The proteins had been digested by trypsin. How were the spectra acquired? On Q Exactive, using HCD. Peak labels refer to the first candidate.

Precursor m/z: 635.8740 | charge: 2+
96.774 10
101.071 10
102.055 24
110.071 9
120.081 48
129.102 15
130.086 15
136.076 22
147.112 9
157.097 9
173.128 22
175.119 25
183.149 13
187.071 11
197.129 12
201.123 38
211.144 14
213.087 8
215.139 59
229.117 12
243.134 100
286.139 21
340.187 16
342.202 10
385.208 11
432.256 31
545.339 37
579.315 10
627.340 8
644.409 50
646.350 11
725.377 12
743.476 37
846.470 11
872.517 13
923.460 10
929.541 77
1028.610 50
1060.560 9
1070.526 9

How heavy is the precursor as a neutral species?
Taking the proton mass 1.00728 off the m/z and then multiplying by 2 gives 1269.733 Da.

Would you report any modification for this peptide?
No reportable modification.

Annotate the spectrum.
mz,ion
243.13,b2
929.54,y9
215.14,a2
644.41,y6
1028.61,y10
201.12,internal TV
545.34,y5
743.48,y7
432.26,y4
175.12,y1
102.06,imm. E
173.13,internal TV-CO
286.14,internal EVG
129.10,internal VG-CO
872.52,y8
229.12,internal EV
385.21,internal VGEV
187.07,internal GE
342.20,b3
157.10,internal VG
627.34,b6

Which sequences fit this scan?
LEVGEVVLGTVR
Confidence: very strong, 99%
Alternative assignments: n/a

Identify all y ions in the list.
y1, y4, y5, y6, y7, y8, y9 and y10.

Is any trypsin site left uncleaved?
No.

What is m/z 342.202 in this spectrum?
The signal at m/z 342.202 is annotated b3: the first 3 residues (LEV), charge 1+.